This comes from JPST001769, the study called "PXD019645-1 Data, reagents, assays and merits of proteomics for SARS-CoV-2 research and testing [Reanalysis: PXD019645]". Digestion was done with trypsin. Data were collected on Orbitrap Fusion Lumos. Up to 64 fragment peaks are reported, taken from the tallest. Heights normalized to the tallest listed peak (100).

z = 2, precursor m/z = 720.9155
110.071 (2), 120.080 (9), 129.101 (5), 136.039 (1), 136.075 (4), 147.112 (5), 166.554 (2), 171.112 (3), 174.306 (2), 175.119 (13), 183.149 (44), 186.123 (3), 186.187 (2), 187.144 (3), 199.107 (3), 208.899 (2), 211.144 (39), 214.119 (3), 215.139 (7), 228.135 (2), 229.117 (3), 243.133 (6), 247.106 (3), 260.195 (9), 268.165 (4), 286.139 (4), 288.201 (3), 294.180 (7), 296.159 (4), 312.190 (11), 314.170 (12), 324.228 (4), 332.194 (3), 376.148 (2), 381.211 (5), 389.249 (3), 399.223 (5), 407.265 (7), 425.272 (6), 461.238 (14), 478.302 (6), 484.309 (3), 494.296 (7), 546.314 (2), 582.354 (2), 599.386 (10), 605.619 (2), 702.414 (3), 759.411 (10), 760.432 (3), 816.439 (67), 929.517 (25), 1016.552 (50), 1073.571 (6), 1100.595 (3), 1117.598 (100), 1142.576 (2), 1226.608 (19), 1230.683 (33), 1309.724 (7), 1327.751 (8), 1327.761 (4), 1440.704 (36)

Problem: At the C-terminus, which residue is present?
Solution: It is arginine (R).

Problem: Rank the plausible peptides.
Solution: LPITSLGC[Carbamidomethyl]PLTLR (prob. 99%)

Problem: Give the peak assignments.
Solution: 175.119 is y1; 288.201 is y2; 389.249 is y3; 599.386 is y5; 759.411 is y6; 816.439 is y7; 929.517 is y8; 1016.552 is y9; 1117.598 is y10; 1230.683 is y11; 1327.751 is y12; 211.144 is b2; 324.228 is b3; 425.272 is b4; 582.354 is y5-NH3; 1100.595 is y10-NH3; 1309.724 is y12-H2O; 407.265 is b4-H2O; 494.296 is b5-H2O; 183.149 is a2; 171.112 is int. LG; 187.144 is int. IT-CO; 215.139 is int. IT; 294.180 is int. PIT-H2O; 312.190 is int. PIT; 399.223 is int. PITS

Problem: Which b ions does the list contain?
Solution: b2, b3 and b4.

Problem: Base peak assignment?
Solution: Peak m/z 1117.598 -> y10: the last 10 residues (TSLGCPLTLR), charge 1+.

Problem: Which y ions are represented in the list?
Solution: y1, y2, y3, y5, y6, y7, y8, y9, y10, y11 and y12.